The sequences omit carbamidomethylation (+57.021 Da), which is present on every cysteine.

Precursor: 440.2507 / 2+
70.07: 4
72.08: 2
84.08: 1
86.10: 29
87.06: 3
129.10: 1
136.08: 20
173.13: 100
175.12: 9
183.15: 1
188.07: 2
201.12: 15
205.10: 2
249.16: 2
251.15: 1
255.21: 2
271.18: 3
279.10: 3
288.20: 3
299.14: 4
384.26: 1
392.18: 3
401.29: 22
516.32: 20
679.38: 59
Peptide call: SLYDLIR
Confidence in the match: 99%
Could also be: none found
Mods: none
Elemental formula: C40H66N10O12
Theoretical neutral mass: 878.4862 Da
Mass error: +0.8 ppm
Explained intensity: 92%
Bond coverage: 5 of 6
Source protein: AP-3 complex subunit delta (SMACR_08352, A0A8S8ZNZ5)
Species: Sordaria macrospora
Observed mass: 878.487 Da
What each peak is: 175.12: y1, 288.20: y2, 401.29: y3, 516.32: y4, 679.38: y5, 201.12: b2, 271.18: y2-NH3, 384.26: y3-NH3, 173.13: a2, 279.10: YD internal, 392.18: LYD internal, 86.10: imm L/I, 136.08: imm Y

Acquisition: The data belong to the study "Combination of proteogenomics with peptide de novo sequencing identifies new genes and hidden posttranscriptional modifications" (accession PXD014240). Derived from Sordaria macrospora. Sample conditions: strain: R19027 (wild type); genotype: wild type; genome: PRJNA391581; material: mycelium; time: 7 days; medium: BMM liquid medium; method: trypsin digestion, pH 8. Enzyme: trypsin.